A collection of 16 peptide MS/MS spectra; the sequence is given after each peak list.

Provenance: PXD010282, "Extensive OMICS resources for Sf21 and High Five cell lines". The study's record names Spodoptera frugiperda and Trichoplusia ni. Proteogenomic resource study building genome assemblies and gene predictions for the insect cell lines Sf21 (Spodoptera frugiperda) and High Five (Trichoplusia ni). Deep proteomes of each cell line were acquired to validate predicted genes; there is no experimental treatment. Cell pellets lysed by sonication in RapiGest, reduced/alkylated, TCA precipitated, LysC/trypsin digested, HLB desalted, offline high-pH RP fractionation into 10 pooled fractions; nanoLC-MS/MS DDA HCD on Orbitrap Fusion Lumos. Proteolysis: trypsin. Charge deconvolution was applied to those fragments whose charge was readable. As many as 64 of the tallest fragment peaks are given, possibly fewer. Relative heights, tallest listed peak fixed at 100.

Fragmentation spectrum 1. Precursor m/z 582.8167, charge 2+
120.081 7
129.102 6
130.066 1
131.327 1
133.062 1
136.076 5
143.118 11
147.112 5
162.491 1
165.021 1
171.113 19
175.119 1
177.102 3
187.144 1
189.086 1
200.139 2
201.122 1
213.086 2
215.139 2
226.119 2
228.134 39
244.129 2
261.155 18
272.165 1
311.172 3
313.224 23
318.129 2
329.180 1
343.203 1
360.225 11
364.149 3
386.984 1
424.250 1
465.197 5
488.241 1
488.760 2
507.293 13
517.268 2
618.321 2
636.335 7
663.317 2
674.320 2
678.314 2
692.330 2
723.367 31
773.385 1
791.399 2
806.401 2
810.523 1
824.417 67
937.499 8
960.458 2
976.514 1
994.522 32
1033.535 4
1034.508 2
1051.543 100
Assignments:
| m/z | ion |
|---|---|
| 147.112 | y1 |
| 261.155 | y2 |
| 360.225 | y3 |
| 507.293 | y4 |
| 636.335 | y5 |
| 723.367 | y6 |
| 824.417 | y7 |
| 937.499 | y8 |
| 994.522 | y9 |
| 1051.543 | y10 |
| 171.113 | b2 |
| 228.134 | b3 |
| 129.102 | y1-H2O |
| 244.129 | y2-NH3 |
| 618.321 | y5-H2O |
| 806.401 | y7-H2O |
| 976.514 | y9-H2O |
| 488.760 | y9-H2O++ |
| 1033.535 | y10-H2O |
| 1034.508 | y10-NH3 |
| 517.268 | y10-H2O++ |
| 143.118 | a2 |
| 200.139 | a3 |
| 187.144 | int. LT-CO |
| 189.086 | int. TS |
| 215.139 | int. LT |
| 318.129 | int. TSE |
| 329.180 | int. GGLT |
| 364.149 | int. SEF |
| 465.197 | int. TSEF |
| 120.081 | imm F |
Match: IGGLTSEFVNK
Chance of being right: 0.99
Close rivals: none close
Modified residues: none
Molecular formula: C52H85N13O17
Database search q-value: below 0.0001
Residues the ladder does not order: none

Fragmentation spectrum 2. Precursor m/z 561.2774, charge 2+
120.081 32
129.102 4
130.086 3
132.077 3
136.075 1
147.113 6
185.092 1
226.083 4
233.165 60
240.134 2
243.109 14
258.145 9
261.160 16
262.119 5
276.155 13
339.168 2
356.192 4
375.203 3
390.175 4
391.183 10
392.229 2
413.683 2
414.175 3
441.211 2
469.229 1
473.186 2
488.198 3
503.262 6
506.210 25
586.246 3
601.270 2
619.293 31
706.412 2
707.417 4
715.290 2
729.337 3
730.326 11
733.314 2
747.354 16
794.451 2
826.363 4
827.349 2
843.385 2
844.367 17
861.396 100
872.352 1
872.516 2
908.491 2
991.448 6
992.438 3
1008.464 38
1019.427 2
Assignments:
| m/z | ion |
|---|---|
| 147.113 | y1 |
| 276.155 | y2 |
| 391.183 | y3 |
| 506.210 | y4 |
| 619.293 | y5 |
| 747.354 | y6 |
| 861.396 | y7 |
| 1008.464 | y8 |
| 261.160 | b2 |
| 375.203 | b3 |
| 503.262 | b4 |
| 129.102 | y1-H2O |
| 130.086 | y1-NH3 |
| 258.145 | y2-H2O |
| 488.198 | y4-H2O |
| 729.337 | y6-H2O |
| 730.326 | y6-NH3 |
| 843.385 | y7-H2O |
| 844.367 | y7-NH3 |
| 233.165 | a2 |
| 243.109 | int. NQ |
| 262.119 | int. FN |
| 356.192 | int. NQI |
| 390.175 | int. FNQ |
| 473.186 | int. IDDE |
| 120.081 | imm F |
Match: LFNQIDDEK
Chance of being right: 0.99
Close rivals: none close
Modified residues: none
Molecular formula: C49H76N12O18
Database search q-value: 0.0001
Residues the ladder does not order: none

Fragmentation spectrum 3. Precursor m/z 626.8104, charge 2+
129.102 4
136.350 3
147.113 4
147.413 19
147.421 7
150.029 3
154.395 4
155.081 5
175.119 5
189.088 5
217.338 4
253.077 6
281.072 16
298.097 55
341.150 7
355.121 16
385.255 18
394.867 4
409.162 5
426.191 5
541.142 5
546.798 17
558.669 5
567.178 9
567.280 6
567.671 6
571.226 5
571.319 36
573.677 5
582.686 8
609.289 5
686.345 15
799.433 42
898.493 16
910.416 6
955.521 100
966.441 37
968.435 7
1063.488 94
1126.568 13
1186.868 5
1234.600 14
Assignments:
| m/z | ion |
|---|---|
| 175.119 | y1 |
| 385.255 | y3 |
| 571.319 | y5 |
| 686.345 | y6 |
| 799.433 | y7 |
| 898.493 | y8 |
| 955.521 | y9 |
| 546.798 | y10++ |
| 298.097 | b2 |
| 355.121 | b3 |
| 567.280 | b5 |
Match: C(+57.02)HGVIDGEPLR
Chance of being right: 0.99
Close rivals: none close
Modified residues: carbamidomethylation on C1
Molecular formula: C52H85N17O17S
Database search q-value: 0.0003
Residues the ladder does not order: G7-E8, P9-L10

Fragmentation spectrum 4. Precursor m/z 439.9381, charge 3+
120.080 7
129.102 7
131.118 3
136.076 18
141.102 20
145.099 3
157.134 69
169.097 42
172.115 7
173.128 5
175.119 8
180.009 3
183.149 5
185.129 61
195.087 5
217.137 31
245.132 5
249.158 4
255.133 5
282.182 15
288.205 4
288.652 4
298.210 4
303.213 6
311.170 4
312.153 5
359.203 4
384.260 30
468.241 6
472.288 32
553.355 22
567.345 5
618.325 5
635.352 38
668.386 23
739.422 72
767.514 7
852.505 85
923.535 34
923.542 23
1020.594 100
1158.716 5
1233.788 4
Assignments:
| m/z | ion |
|---|---|
| 175.119 | y1 |
| 303.213 | y2 |
| 553.355 | y4 |
| 668.386 | y5 |
| 739.422 | y6 |
| 852.505 | y7 |
| 923.542 | y8 |
| 1020.594 | y9 |
| 567.345 | y10++ |
| 185.129 | b2 |
| 298.210 | b3 |
| 157.134 | a2 |
| 141.102 | int. PA-CO |
| 169.097 | int. PA |
| 282.182 | int. LPA |
Match: ALLPALADLHKR
Chance of being right: 0.99
Close rivals: none close
Modified residues: none
Molecular formula: C60H104N18O15
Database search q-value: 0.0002
Residues the ladder does not order: A1-L2, L9-H10

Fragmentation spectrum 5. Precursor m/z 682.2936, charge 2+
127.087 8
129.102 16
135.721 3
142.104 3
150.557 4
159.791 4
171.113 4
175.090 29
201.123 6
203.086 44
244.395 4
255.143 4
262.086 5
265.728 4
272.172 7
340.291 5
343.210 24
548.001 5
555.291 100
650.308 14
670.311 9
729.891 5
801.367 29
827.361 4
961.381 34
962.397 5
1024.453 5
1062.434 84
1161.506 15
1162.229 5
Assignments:
| m/z | ion |
|---|---|
| 272.172 | y2 |
| 343.210 | y3 |
| 555.291 | y5 |
| 670.311 | y6 |
| 961.381 | y8 |
| 1062.434 | y9 |
| 1161.506 | y10 |
| 203.086 | b2 |
| 255.143 | y2-NH3 |
| 175.090 | a2 |
| 201.123 | int. VT |
| 262.086 | int. TC(+57.02) |
Match: AMVTC(+57.02)MDPDAPR
Chance of being right: 0.99
Close rivals: none close
Modified residues: carbamidomethylation on C5
Molecular formula: C54H90N16O19S3
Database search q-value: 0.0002
Residues the ladder does not order: A1-M2, C5-M6, P8-D9, P11-R12

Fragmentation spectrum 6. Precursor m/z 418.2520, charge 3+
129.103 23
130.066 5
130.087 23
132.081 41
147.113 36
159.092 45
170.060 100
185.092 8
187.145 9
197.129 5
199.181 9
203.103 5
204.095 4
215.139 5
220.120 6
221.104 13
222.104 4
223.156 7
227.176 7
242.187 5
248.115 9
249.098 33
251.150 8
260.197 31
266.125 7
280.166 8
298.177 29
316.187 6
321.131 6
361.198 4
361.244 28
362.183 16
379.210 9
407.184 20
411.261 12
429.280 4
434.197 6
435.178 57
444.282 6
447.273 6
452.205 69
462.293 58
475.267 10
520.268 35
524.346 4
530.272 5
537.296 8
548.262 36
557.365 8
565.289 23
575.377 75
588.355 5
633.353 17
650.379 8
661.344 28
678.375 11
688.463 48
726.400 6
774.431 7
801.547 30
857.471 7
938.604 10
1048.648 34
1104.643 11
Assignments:
| m/z | ion |
|---|---|
| 147.113 | y1 |
| 260.197 | y2 |
| 361.244 | y3 |
| 462.293 | y4 |
| 575.377 | y5 |
| 688.463 | y6 |
| 801.547 | y7 |
| 938.604 | y8 |
| 452.205 | b3 |
| 565.289 | b4 |
| 678.375 | b5 |
| 129.103 | y1-H2O |
| 130.087 | y1-NH3 |
| 242.187 | y2-H2O |
| 444.282 | y4-H2O |
| 557.365 | y5-H2O |
| 1048.648 | y9-H2O |
| 434.197 | b3-H2O |
| 435.178 | b3-NH3 |
| 548.262 | b4-NH3 |
| 661.344 | b5-NH3 |
| 774.431 | b6-NH3 |
| 537.296 | a4 |
| 650.379 | a5 |
| 185.092 | int. TT-H2O |
| 187.145 | int. LT-CO |
| 197.129 | int. LT-H2O |
| 199.181 | int. II-CO |
| 203.103 | int. TT |
| 215.139 | int. LT |
| 223.156 | int. HI-CO |
| 227.176 | int. II |
| 251.150 | int. HI |
| 266.125 | int. QH |
| 298.177 | int. LTT-H2O |
| 316.187 | int. LTT |
| 379.210 | int. QHI |
| 159.092 | imm W |
Match: WQHIILTTLK
Chance of being right: 0.99
Close rivals: none close
Modified residues: none
Molecular formula: C60H97N15O14
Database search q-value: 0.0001
Residues the ladder does not order: W1-Q2

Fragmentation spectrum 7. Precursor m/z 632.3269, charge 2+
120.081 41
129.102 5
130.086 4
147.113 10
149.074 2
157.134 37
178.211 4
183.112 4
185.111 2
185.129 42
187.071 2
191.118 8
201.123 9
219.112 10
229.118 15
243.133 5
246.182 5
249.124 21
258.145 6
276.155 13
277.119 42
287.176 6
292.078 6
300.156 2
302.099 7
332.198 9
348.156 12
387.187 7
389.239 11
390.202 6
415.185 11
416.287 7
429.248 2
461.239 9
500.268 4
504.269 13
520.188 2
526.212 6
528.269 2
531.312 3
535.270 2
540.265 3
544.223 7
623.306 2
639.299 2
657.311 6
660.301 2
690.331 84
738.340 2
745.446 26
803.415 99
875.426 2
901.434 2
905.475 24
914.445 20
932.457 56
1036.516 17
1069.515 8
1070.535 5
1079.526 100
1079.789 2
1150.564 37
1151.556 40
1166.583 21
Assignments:
| m/z | ion |
|---|---|
| 147.113 | y1 |
| 276.155 | y2 |
| 389.239 | y3 |
| 504.269 | y4 |
| 690.331 | y6 |
| 803.415 | y7 |
| 932.457 | y8 |
| 1079.526 | y9 |
| 540.265 | y9++ |
| 1150.564 | y10 |
| 185.129 | b2 |
| 332.198 | b3 |
| 461.239 | b4 |
| 129.102 | y1-H2O |
| 130.086 | y1-NH3 |
| 258.145 | y2-H2O |
| 914.445 | y8-H2O |
| 157.134 | a2 |
| 187.071 | int. GE |
| 191.118 | int. AF-CO |
| 201.123 | int. DI-CO |
| 219.112 | int. AF |
| 229.118 | int. DI |
| 243.133 | int. EL |
| 249.124 | int. FE-CO |
| 277.119 | int. FE |
| 300.156 | int. ELG |
| 302.099 | int. GED |
| 348.156 | int. AFE |
| 390.202 | int. FEL |
| 415.185 | int. LGED |
| 120.081 | imm F |
Match: IAFELGEDIEK
Chance of being right: 0.99
Close rivals: none close
Modified residues: none
Molecular formula: C57H90N12O20
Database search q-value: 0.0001
Residues the ladder does not order: G6-E7

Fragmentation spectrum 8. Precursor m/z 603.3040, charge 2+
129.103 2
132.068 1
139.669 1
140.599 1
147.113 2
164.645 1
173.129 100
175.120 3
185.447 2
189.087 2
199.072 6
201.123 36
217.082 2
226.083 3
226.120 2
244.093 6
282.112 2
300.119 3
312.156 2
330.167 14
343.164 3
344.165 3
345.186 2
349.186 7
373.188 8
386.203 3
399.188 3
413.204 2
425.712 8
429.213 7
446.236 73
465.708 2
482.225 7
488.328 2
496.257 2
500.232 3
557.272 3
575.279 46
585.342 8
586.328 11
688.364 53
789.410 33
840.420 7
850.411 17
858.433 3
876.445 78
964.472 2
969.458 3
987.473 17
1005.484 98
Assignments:
| m/z | ion |
|---|---|
| 175.120 | y1 |
| 349.186 | y3 |
| 446.236 | y4 |
| 575.279 | y5 |
| 688.364 | y6 |
| 789.410 | y7 |
| 876.445 | y8 |
| 1005.484 | y9 |
| 201.123 | b2 |
| 330.167 | b3 |
| 429.213 | y4-NH3 |
| 557.272 | y5-H2O |
| 386.203 | y7-H2O++ |
| 858.433 | y8-H2O |
| 987.473 | y9-H2O |
| 312.156 | b3-H2O |
| 399.188 | b4-H2O |
| 500.232 | b5-H2O |
| 173.129 | a2 |
| 189.087 | int. ST |
| 199.072 | int. ES-H2O |
| 217.082 | int. ES |
Match: SIESTIEPSSR
Chance of being right: 0.99
Close rivals: none close
Modified residues: none
Molecular formula: C49H84N14O21
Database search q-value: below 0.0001
Residues the ladder does not order: S1-I2

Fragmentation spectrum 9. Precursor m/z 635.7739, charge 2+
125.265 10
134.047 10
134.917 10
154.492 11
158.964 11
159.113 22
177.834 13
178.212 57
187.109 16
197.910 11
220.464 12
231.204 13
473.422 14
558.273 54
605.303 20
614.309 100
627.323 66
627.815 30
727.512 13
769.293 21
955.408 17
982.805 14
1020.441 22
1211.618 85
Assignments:
| m/z | ion |
|---|---|
| 769.293 | y6 |
| 955.408 | y8 |
| 187.109 | b2 |
| 1020.441 | y9-CH4SO |
| 159.113 | a2 |
Match: SVESVM(+15.99)C(+57.02)ASER
Chance of being right: 0.90
Close rivals: none close
Modified residues: oxidation on M6 and carbamidomethylation on C7
Molecular formula: C48H83N15O21S2
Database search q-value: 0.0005
Residues the ladder does not order: S1-V2, S4-V5, M6-R11

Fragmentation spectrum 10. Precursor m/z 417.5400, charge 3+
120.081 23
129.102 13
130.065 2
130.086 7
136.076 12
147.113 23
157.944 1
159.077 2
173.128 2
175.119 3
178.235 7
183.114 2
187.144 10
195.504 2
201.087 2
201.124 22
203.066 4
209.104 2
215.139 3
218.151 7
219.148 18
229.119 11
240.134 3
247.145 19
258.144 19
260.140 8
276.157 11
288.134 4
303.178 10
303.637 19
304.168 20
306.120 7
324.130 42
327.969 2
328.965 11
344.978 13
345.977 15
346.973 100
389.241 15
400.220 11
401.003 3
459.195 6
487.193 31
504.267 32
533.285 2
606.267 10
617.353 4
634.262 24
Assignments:
| m/z | ion |
|---|---|
| 147.113 | y1 |
| 276.157 | y2 |
| 389.241 | y3 |
| 504.267 | y4 |
| 617.353 | y5 |
| 324.130 | b3 |
| 487.193 | b4 |
| 634.262 | b5 |
| 129.102 | y1-H2O |
| 130.086 | y1-NH3 |
| 258.144 | y2-H2O |
| 306.120 | b3-H2O |
| 159.077 | a2 |
| 606.267 | a5 |
| 201.124 | int. LD-CO |
| 209.104 | int. AH |
| 229.119 | int. LD |
| 120.081 | imm F |
| 136.076 | imm Y |
Match: DAHYFLDLEK
Chance of being right: 0.99
Close rivals: none close
Modified residues: none
Molecular formula: C58H83N13O18
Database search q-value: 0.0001
Residues the ladder does not order: D1-H3

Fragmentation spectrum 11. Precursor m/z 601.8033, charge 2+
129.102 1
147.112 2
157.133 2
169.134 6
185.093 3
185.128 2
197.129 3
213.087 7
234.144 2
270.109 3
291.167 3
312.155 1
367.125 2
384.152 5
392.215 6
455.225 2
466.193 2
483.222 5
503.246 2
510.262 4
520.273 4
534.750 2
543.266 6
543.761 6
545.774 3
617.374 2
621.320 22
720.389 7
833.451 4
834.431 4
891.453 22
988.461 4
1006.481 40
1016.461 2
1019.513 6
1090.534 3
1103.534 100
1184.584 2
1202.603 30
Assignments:
| m/z | ion |
|---|---|
| 147.112 | y1 |
| 234.144 | y2 |
| 291.167 | y3 |
| 392.215 | y4 |
| 520.273 | y5 |
| 621.320 | y6 |
| 720.389 | y7 |
| 834.431 | y8 |
| 891.453 | y9 |
| 1006.481 | y10 |
| 1103.534 | y11 |
| 197.129 | b2 |
| 312.155 | b3 |
| 483.222 | b5 |
| 129.102 | y1-H2O |
| 503.246 | y5-NH3 |
| 988.461 | y10-H2O |
| 543.266 | y11-H2O++ |
| 543.761 | y11-NH3++ |
| 466.193 | b5-NH3 |
| 169.134 | a2 |
| 455.225 | a5 |
| 1202.603 | precursor |
| 185.093 | int. PD-CO |
| 213.087 | int. PD |
| 270.109 | int. PDG |
| 384.152 | int. PDGN |
Match: VPDGNVTQTGSK
Chance of being right: 0.99
Close rivals: none close
Modified residues: none
Molecular formula: C49H83N15O20
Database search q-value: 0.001
Residues the ladder does not order: none

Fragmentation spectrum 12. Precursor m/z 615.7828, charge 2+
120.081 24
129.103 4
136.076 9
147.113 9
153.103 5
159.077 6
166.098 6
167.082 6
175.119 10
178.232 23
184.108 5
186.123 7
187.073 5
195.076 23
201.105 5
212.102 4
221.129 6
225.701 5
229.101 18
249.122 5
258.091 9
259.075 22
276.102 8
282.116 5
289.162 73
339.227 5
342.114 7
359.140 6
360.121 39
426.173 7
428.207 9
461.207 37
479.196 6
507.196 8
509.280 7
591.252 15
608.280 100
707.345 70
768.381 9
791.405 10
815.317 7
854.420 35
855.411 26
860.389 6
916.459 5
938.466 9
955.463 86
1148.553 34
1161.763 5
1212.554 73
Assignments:
| m/z | ion |
|---|---|
| 175.119 | y1 |
| 289.162 | y2 |
| 461.207 | y4 |
| 608.280 | y5 |
| 707.345 | y6 |
| 854.420 | y7 |
| 955.463 | y8 |
| 276.102 | b2 |
| 591.252 | y5-NH3 |
| 212.102 | b2-CH4SO |
| 258.091 | b2-H2O |
| 259.075 | b2-NH3 |
| 359.140 | b3-H2O |
| 360.121 | b3-NH3 |
| 507.196 | b4-NH3 |
| 221.129 | int. TF-CO |
| 249.122 | int. TF |
| 120.081 | imm F |
Match: QM(+15.99)TFVFGDNR
Chance of being right: 0.99
Close rivals: none close
Modified residues: oxidation on M2
Molecular formula: C53H79N15O17S
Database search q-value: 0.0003
Residues the ladder does not order: Q1-M2, G7-D8

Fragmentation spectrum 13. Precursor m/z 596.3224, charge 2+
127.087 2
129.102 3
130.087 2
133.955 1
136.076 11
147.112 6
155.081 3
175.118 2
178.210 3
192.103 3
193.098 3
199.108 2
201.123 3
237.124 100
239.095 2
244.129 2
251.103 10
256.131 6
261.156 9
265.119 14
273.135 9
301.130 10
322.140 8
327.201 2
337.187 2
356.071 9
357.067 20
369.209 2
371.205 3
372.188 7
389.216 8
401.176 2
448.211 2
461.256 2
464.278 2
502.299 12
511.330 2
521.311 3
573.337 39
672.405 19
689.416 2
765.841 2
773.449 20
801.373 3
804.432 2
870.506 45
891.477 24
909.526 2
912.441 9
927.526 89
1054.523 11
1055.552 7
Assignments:
| m/z | ion |
|---|---|
| 147.112 | y1 |
| 261.156 | y2 |
| 389.216 | y3 |
| 502.299 | y4 |
| 573.337 | y5 |
| 672.405 | y6 |
| 773.449 | y7 |
| 870.506 | y8 |
| 927.526 | y9 |
| 265.119 | b2 |
| 322.140 | b3 |
| 129.102 | y1-H2O |
| 130.087 | y1-NH3 |
| 244.129 | y2-NH3 |
| 371.205 | y3-H2O |
| 372.188 | y3-NH3 |
| 237.124 | a2 |
| 127.087 | int. GP-CO |
| 155.081 | int. GP |
| 199.108 | int. PT |
| 201.123 | int. TV |
| 256.131 | int. GPT |
| 136.076 | imm Y |
Match: TYGPTVALQNK
Chance of being right: 0.99
Close rivals: none close
Modified residues: none
Molecular formula: C53H86N14O17
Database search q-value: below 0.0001
Residues the ladder does not order: T1-Y2

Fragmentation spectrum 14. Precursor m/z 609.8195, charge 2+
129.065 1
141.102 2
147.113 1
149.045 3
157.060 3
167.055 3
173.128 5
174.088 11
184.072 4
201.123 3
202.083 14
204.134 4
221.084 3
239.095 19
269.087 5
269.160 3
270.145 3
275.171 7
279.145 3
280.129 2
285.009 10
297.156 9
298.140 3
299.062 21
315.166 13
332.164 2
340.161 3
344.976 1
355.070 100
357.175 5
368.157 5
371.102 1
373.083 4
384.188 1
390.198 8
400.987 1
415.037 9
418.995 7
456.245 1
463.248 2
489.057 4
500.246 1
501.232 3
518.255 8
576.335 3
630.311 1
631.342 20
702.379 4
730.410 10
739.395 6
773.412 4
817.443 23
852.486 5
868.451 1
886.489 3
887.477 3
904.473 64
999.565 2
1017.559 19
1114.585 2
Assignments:
| m/z | ion |
|---|---|
| 147.113 | y1 |
| 204.134 | y2 |
| 275.171 | y3 |
| 390.198 | y4 |
| 518.255 | y5 |
| 631.342 | y6 |
| 730.410 | y7 |
| 817.443 | y8 |
| 904.473 | y9 |
| 1017.559 | y10 |
| 202.083 | b2 |
| 315.166 | b3 |
| 500.246 | y5-H2O |
| 501.232 | y5-NH3 |
| 184.072 | b2-H2O |
| 297.156 | b3-H2O |
| 298.140 | b3-NH3 |
| 384.188 | b4-H2O |
| 174.088 | a2 |
| 129.065 | int. AG |
| 173.128 | int. SL-CO |
| 201.123 | int. SL |
| 357.175 | int. LQD |
| 456.245 | int. VLQD |
Match: NSLSSVLQDAGK
Chance of being right: 0.99
Close rivals: none close
Modified residues: none
Molecular formula: C50H87N15O20
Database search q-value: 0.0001
Residues the ladder does not order: N1-S2

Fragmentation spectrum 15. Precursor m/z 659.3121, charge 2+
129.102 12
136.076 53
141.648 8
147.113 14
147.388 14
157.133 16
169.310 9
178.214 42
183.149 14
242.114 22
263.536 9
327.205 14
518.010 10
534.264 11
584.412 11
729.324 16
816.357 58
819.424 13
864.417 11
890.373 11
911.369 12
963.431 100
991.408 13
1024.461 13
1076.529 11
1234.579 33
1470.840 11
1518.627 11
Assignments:
| m/z | ion |
|---|---|
| 147.113 | y1 |
| 729.324 | y6 |
| 816.357 | y7 |
| 963.431 | y8 |
| 242.114 | b3 |
| 129.102 | y1-H2O |
| 136.076 | imm Y |
Match: SGPLFSSYC(+57.02)ATK
Chance of being right: 0.90
Close rivals: none close
Modified residues: carbamidomethylation on C9
Molecular formula: C58H88N14O19S
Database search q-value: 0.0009
Residues the ladder does not order: S1-P3, S7-T11

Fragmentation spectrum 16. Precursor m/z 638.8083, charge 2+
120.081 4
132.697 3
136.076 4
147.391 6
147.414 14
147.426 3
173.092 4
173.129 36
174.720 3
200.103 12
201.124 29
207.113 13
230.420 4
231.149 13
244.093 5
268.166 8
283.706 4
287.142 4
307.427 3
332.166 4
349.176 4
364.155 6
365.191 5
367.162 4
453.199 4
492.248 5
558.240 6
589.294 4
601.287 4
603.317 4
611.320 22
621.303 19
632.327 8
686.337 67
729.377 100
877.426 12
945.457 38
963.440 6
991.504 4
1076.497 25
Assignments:
| m/z | ion |
|---|---|
| 349.176 | y3 |
| 632.327 | y6 |
| 729.377 | y7 |
| 365.191 | y7++ |
| 945.457 | y9 |
| 1076.497 | y10 |
| 201.124 | b2 |
| 332.166 | b3 |
| 173.129 | a2 |
Match: SLMSEPPSVSDK
Chance of being right: 0.90
Close rivals: none close
Modified residues: none
Molecular formula: C53H89N13O21S
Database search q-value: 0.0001
Residues the ladder does not order: S1-L2, S4-E5, P7-V9, S10-K12